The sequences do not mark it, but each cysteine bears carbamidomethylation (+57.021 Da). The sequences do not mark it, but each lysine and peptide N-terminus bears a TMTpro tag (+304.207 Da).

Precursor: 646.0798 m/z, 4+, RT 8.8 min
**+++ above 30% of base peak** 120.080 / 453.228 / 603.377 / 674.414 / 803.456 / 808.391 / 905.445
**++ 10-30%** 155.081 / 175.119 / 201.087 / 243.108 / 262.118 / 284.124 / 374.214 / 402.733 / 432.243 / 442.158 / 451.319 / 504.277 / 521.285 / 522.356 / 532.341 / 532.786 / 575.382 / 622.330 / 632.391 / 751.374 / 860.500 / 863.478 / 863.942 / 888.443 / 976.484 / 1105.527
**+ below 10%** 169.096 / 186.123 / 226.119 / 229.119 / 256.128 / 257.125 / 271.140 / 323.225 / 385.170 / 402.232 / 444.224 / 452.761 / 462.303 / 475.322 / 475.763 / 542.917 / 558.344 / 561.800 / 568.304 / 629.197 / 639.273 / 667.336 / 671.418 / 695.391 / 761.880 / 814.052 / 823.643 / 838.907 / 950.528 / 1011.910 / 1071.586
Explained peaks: 175.119 is y1 | 374.214 is y3 | 521.285 is y4 | 622.330 is y5 | 751.374 is y6 | 808.391 is y7 | 905.445 is y8 | 453.228 is y8++ | 976.484 is y9 | 1105.527 is y10 | 475.322 is b2 | 532.341 is b3 | 603.377 is b4 | 674.414 is b5 | 803.456 is b6 | 950.528 is b7 | 444.224 is y8-H2O++ | 575.382 is a4 | 155.081 is internal PG | 169.096 is internal AP | 201.087 is internal AE | 226.119 is internal APG | 229.119 is internal VE | 243.108 is internal AGN | 257.125 is internal GGAA | 262.118 is internal FGG | 271.140 is internal GNV | 284.124 is internal PGE | 385.170 is internal PGET | 120.080 is imm. F
Candidate peptides:
#1 GLGAAEFGGAAGNVEAPGETFAQR: 99%
Modified residues: only the fixed ones
Formula: C106[13C]7H174N30[15N]2O37
Theoretical neutral mass: 2580.2893 Da
Precursor error: +0.3 ppm
Intensity explained: 68%
Bond coverage: 15 of 23
From protein: DNA-directed RNA polymerase II subunit GRINL1A, isoforms 4/5 (POLR2M, Q6EEV4)
Measured neutral mass: 2580.290 Da

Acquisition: Sample: Homo sapiens. The sample: run type: fraction series; material: spinal cord tissue; extract: high-pH reversed-phase peptide fraction; fraction: 62. The sample was digested using trypsin. MS2 spectra: HCD, acquired on Orbitrap Astral.